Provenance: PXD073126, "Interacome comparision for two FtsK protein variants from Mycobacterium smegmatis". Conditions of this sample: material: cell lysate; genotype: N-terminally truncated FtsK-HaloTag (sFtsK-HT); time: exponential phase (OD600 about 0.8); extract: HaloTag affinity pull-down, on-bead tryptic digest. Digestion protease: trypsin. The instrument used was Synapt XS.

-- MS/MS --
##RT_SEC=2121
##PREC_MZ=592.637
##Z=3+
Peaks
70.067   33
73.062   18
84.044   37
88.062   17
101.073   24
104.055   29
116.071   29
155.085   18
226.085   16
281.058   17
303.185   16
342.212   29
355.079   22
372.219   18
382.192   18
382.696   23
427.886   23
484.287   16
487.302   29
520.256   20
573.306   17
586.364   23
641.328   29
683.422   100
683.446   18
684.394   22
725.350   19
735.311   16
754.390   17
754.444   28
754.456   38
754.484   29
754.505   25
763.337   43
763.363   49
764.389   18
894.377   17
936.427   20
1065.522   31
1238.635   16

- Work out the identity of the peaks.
  - y1^2 +R, 88.062
- y5, 487.302
- y6 +V, 586.364
- y7 +P, 683.422
- y7^2, 342.212
- y8 +A, 754.456
- b4, 520.256
- b6 +EN, 763.337
- b7 +M, 894.377
- y12-18, 1238.635
- immonium P, 70.067
- immonium E-18, 84.044
- immonium M, 104.055

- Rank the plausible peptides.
  - RAEYENMQAPVVGGVR - 99%

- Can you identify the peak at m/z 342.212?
  m/z 342.212 is y7^2: the last 7 residues (PVVGGVR), charge 2+.